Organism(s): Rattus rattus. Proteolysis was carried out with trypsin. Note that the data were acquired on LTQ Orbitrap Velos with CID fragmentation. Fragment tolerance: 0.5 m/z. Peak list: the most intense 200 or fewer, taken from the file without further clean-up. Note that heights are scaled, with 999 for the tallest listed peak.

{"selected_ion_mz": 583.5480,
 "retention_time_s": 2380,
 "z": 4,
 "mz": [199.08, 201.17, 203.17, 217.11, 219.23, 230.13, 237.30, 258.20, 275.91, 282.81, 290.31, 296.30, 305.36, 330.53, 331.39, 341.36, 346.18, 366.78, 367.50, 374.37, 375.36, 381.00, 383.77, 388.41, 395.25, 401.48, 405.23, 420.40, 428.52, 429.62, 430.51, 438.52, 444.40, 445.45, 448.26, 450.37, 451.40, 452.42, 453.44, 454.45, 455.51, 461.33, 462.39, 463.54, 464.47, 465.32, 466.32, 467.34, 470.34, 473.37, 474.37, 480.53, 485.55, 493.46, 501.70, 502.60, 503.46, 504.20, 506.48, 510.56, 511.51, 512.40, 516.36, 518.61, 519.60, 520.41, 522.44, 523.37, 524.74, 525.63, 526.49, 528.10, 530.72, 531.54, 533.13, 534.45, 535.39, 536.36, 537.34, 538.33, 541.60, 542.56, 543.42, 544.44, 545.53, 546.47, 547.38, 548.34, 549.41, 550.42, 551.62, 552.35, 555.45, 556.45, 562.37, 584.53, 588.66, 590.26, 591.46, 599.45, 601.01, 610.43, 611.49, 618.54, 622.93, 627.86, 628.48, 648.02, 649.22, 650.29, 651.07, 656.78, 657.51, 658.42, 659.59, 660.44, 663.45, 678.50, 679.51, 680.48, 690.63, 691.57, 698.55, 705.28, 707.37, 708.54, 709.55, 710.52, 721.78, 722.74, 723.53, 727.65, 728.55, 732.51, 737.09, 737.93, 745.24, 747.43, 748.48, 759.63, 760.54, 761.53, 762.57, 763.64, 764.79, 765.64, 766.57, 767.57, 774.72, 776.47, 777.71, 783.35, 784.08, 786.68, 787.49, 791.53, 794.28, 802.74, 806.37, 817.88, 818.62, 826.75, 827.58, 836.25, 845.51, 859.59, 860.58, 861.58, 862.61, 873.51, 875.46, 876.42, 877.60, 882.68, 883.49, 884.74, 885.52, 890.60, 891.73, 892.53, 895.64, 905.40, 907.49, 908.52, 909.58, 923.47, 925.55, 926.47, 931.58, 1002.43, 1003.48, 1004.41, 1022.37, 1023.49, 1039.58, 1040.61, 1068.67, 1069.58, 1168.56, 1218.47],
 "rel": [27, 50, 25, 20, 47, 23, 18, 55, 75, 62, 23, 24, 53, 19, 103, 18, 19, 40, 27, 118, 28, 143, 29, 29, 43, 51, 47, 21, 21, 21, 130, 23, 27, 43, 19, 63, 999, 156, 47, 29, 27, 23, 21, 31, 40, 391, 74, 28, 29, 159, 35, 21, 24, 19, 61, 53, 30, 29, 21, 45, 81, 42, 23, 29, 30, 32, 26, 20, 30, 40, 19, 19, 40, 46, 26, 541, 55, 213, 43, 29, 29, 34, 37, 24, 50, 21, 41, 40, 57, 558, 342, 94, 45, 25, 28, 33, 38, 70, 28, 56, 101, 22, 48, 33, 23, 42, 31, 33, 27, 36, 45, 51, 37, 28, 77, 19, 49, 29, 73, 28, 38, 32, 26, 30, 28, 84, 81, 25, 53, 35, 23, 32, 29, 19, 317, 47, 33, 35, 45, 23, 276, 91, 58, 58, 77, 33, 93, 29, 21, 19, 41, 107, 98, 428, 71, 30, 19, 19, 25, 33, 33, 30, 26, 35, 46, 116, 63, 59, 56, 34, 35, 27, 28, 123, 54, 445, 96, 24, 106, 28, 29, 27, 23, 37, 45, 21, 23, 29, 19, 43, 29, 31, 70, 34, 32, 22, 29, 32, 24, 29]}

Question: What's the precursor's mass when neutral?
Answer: In daltons, 2330.163, from (m/z − 1.00728) × 4.

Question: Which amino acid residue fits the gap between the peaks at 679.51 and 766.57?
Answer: A gap of 87.06 fits serine (S), residue mass 87.03.

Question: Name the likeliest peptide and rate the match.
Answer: [iTRAQ8plex]-C[Carbamidomethyl]VPVVC[Carbamidomethyl]DSSQESEVK[iTRAQ8plex] (prob. 99%)

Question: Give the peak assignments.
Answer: 451.40 = y1 | 550.42 = y2 | 884.74 = y13²⁺ | 786.68 = y11²⁺ | 465.32 = b1 | 737.09 = y10²⁺ | 760.54 = b4 | 536.36 = a2 | 452.42 = y1+i | 381.00 = b4²⁺ | 430.51 = b5²⁺ | 882.68 = b13-H2O²⁺ | 859.59 = b5 | 783.35 = b11²⁺ | 891.73 = b13²⁺ | 331.39 = b3²⁺ or y3-H2O²⁺ | 766.57 = y4 | 761.53 = b4+i | 466.32 = b1+i | 679.51 = y3 | 860.58 = b5+i | 895.64 = y5 | 767.57 = y4+i | 680.48 = y3+i

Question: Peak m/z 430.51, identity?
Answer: m/z 430.51 = b5²⁺; the first 5 residues (CVPVV), charge 2+.

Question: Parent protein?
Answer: Dehydrogenase/reductase SDR family member 1 (Dhrs1, F7F1T8, Rattus norvegicus), residues 58 to 72.

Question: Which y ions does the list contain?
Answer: y1, y2, y3, y4, y5, y10, y11 and y13.